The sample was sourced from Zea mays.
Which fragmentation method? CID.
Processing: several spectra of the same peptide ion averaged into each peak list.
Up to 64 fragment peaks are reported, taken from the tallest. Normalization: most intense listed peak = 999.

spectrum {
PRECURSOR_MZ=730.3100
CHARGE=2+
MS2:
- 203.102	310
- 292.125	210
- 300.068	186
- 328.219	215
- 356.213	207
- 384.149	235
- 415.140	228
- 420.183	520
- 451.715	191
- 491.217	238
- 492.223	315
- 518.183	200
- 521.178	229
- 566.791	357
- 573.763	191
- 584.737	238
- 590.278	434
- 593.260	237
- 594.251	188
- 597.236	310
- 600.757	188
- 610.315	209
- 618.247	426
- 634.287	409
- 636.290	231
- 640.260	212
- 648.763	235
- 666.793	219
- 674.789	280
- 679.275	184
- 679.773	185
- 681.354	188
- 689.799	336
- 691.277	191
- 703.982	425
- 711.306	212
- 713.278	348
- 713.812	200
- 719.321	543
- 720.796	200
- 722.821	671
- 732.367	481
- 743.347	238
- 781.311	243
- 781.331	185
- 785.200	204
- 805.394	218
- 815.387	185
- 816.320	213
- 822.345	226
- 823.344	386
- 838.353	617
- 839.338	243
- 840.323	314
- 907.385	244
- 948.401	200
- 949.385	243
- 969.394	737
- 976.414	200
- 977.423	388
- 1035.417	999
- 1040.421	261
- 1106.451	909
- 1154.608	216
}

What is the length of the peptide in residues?
Residues: 12.

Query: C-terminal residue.
The residue is arginine (R).

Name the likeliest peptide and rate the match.
* YQQAMGM(ox)AVEC(cam)R [98%]

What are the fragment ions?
{"y5": 634.29, "y6": 781.33, "y7": 838.35, "y8": 969.39, "y9": 1040.42, "y10++": 584.74, "y11++": 648.76, "b2": 292.13, "b3": 420.18, "b4": 491.22, "b6": 679.28, "y9-CH4SO": 976.41, "y11-NH3++": 640.26}